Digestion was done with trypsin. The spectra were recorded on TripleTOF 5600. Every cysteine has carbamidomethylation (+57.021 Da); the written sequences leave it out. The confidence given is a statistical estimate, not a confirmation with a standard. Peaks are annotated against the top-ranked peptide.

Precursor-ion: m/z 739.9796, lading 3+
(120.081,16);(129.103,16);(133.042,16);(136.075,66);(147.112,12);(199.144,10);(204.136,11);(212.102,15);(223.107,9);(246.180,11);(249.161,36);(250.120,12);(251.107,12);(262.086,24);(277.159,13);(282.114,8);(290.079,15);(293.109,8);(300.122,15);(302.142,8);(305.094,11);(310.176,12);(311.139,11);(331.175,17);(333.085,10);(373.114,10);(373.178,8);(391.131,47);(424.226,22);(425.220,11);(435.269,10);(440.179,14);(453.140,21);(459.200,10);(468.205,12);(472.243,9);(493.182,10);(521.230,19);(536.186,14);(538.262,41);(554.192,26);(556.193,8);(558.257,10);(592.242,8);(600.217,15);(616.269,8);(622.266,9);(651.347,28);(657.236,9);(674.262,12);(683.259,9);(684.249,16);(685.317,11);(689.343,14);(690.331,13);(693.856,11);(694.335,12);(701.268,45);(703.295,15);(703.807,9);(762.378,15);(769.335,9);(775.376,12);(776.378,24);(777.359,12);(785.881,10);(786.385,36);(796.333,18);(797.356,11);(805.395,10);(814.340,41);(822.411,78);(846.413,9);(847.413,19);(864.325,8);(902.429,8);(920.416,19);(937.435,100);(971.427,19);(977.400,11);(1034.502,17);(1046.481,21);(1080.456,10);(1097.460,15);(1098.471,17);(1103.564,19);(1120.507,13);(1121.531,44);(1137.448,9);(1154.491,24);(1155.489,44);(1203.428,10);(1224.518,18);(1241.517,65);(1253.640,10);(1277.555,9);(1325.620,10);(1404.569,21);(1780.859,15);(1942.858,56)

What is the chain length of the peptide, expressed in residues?
18 residues.

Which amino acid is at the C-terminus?
The residue is lysine (K).

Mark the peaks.
147.112 = y(1); 310.176 = y(2); 424.226 = y(3); 538.262 = y(4); 651.347 = y(5); 822.411 = y(7); 937.435 = y(8); 1097.460 = y(9); 1154.491 = y(10); 1241.517 = y(11); 1404.569 = y(12); 262.086 = b(2); 391.131 = b(3); 554.192 = b(4); 701.268 = b(5); 814.340 = b(6); 977.400 = b(7); 129.103 = y(1)-H2O; 521.230 = y(4)-NH3; 805.395 = y(7)-NH3; 920.416 = y(8)-NH3; 1080.456 = y(9)-NH3; 1137.448 = y(10)-NH3; 1224.518 = y(11)-NH3; 373.114 = b(3)-H2O; 536.186 = b(4)-H2O; 683.259 = b(5)-H2O; 796.333 = b(6)-H2O; 290.079 = internal CE; 311.139 = internal YF; 333.085 = internal GCD; 440.179 = internal EYF; 600.217 = internal CEYF; 120.081 = Imm-F; 133.042 = Imm-C(cam); 136.075 = Imm-Y; 1098.471 = y(9) isotope

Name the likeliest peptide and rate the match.
TCEYFIYSGCDGNLNNYK (99%)